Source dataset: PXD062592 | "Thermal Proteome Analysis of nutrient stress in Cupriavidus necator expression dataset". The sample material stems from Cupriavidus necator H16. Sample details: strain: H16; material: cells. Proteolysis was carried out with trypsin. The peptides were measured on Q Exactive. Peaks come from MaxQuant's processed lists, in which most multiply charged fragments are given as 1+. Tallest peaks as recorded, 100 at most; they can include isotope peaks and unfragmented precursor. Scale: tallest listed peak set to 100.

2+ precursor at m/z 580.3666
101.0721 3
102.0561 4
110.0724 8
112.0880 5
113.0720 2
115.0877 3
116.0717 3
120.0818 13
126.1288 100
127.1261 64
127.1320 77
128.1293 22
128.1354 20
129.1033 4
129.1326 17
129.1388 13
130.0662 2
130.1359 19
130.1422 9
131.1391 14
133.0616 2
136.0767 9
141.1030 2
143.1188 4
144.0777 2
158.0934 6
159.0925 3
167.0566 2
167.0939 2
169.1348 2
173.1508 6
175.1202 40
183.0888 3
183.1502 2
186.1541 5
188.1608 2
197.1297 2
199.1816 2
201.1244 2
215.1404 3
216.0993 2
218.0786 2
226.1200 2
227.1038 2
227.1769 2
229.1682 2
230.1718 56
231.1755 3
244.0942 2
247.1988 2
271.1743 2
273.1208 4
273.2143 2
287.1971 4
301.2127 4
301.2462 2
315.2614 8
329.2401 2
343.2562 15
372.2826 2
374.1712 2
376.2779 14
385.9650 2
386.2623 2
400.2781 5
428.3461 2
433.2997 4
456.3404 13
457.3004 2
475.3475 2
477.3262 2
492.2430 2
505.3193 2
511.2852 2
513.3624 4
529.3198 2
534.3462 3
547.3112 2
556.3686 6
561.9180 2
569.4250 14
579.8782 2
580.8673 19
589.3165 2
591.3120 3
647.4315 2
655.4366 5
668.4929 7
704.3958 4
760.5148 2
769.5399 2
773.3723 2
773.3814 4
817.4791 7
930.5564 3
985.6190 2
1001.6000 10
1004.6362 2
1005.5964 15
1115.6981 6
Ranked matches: {"(tmt)-LLIVTTDR": "secure"}
Theoretical neutral mass: 1158.7175 Da
Precursor error: +1.0 ppm
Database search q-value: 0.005
From protein: Phosphoribosylaminoimidazole-succinocarboxamide synthase (purC, Q0KE53)
Position in protein: 32-39
Species: Cupriavidus necator
Precursor neutral mass: 1158.719 Da
Residues whose order the peaks leave open: T6-D7
Labelled peaks: [(175.1202, "y1 +R"), (492.2430, "y4 +TTD"), (591.3120, "y5 +V"), (704.3958, "y6 +I"), (817.4791, "y7 +L"), (343.2562, "b1 +(tmt)-L"), (456.3404, "b2 +L"), (569.4250, "b3 +I"), (668.4929, "b4 +V"), (769.5399, "b5 +T"), (985.6190, "b7 +TD"), (158.0934, "y1-NH3"), (273.1208, "y2-NH3"), (374.1712, "y3-NH3"), (315.2614, "a1"), (428.3461, "a2"), (112.0880, "immonium R-NH3"), (230.1718, "cleaved tag"), (126.1288, "tag reporter"), (127.1261, "tag reporter"), (127.1320, "tag reporter"), (128.1293, "tag reporter"), (128.1354, "tag reporter"), (129.1326, "tag reporter"), (129.1388, "tag reporter"), (130.1359, "tag reporter"), (130.1422, "tag reporter"), (131.1391, "tag reporter"), (231.1755, "cleaved tag M+1")]